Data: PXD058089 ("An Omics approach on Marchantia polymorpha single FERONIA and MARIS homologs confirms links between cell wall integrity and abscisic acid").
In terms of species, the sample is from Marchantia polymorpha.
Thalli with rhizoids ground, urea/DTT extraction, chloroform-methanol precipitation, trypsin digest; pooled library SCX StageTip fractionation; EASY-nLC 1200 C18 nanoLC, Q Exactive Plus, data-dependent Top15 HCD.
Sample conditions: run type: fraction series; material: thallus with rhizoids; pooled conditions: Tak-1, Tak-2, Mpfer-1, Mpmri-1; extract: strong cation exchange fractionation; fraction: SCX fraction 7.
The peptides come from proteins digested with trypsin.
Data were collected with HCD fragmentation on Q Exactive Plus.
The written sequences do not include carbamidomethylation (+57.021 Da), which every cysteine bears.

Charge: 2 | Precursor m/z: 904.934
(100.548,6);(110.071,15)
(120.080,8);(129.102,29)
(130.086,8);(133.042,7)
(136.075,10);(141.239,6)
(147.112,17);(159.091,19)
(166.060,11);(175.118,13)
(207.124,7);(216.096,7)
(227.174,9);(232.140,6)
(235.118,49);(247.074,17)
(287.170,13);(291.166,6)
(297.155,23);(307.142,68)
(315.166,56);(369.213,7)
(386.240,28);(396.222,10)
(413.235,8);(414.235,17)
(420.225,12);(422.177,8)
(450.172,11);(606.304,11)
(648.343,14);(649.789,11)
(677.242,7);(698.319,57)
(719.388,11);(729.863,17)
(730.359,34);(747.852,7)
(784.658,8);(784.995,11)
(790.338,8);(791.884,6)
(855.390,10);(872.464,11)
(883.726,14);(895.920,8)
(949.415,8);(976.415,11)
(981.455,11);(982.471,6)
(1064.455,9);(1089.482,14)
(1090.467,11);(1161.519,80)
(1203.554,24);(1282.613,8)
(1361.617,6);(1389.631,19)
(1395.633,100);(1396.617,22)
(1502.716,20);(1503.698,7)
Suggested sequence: VGSAVPHPDDDIWICK (99%)
Formula: C80H121N21O25S | Calculated monoisotopic mass: 1807.8563 Da | Bond coverage: 11 of 15 | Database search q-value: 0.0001
Peaks accounted for:
mz,ion
110.071,immonium H
129.102,a2
130.086,y1-NH3
133.042,immonium C(cam)
147.112,y1
159.091,immonium W
207.124,internal PH-CO
216.096,internal GSA
235.118,internal PH
287.170,a4
297.155,b4-H2O
307.142,y2
315.166,b4
386.240,a5
396.222,b5-H2O
414.235,b5
420.225,y3
606.304,y4
648.343,b7
649.789,y10++
698.319,y11++
719.388,y5
747.852,y12++
855.390,y15++
895.920,precursor-H2O++
1064.455,y8
1090.467,b11
1161.519,y9
1203.554,b12
1389.631,b13
1395.633,y11
1502.716,b14